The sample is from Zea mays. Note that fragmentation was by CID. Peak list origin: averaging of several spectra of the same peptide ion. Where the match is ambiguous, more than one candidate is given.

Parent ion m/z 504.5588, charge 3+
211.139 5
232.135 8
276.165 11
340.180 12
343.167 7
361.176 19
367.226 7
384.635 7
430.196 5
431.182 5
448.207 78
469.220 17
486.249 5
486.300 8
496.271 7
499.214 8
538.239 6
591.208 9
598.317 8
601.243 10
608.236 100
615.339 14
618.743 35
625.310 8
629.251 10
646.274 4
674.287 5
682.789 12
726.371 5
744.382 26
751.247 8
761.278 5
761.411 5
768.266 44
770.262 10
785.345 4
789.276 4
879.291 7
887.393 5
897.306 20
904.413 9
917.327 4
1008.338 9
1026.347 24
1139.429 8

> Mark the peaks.
y(5)+ 608.236
y(4)+ 448.207
y(6)+ 768.266
y(10)++ 618.743
b(6)+ 744.382
y(8)+ 1026.347
y(7)+ 897.306
y(3)+ 361.176
internal-PIEE 469.220
b(5)+ 615.339
y(11)++ 682.789
internal-PIE 340.180
b(2)+ 276.165
internal-PIEEC[Carbamidomethyl] 629.251
y(8)-H2O+ 1008.338
y(5)-NH3+ 591.208
b(7)+ 904.413
b(4)+ 486.300
b(5)-NH3+ 598.317
y(9)+ 1139.429
y(2)+ 232.135
y(6)++ 384.635
y(3)-H2O+ 343.167
y(7)-H2O+ 879.291
internal-PI 211.139
b(6)-H2O+ 726.371
y(4)-NH3+ 431.182
y(4)-H2O+ 430.196
internal-PIEEC[Carbamidomethyl]C[Carbamidomethyl] 789.276

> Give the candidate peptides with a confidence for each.
FKPIEEC[Carbamidomethyl]C[Carbamidomethyl]SEGR [near certain]

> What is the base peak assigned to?
The signal at m/z 608.236 corresponds to y(5)+, namely the last 5 residues (CSEGR), charge 1+.